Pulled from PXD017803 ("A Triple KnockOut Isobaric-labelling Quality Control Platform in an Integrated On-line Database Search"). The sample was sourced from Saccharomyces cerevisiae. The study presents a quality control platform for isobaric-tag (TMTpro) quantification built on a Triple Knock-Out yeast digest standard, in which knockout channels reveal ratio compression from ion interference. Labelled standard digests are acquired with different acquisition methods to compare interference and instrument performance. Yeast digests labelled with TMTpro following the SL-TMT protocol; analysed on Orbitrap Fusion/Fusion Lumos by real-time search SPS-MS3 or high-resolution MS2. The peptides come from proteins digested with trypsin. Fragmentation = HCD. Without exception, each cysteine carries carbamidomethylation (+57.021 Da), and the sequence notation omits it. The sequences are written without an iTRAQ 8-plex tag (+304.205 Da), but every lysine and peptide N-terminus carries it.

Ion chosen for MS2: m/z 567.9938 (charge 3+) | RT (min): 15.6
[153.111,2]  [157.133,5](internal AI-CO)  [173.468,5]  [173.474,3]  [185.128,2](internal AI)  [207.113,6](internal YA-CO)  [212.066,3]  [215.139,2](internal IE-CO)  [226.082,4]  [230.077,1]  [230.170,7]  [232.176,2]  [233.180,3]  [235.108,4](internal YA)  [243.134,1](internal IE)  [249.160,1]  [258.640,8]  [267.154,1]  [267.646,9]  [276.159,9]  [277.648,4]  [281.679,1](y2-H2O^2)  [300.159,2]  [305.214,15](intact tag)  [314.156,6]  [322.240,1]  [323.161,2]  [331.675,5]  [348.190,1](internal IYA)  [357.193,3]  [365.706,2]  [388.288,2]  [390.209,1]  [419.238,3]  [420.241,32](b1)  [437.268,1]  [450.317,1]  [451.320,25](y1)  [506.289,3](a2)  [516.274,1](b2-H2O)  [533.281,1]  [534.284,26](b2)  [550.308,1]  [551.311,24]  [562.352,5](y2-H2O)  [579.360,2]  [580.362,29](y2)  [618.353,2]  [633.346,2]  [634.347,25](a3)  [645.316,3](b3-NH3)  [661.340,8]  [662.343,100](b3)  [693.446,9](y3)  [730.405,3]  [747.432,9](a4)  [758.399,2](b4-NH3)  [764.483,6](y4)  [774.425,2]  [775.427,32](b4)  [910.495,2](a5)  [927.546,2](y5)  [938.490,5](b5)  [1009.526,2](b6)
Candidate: DNQIYAIEK, probability 99%
Intensity explained: 73%; Bonds covered: 8 of 8; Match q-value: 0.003; Residues whose order the peaks leave open: none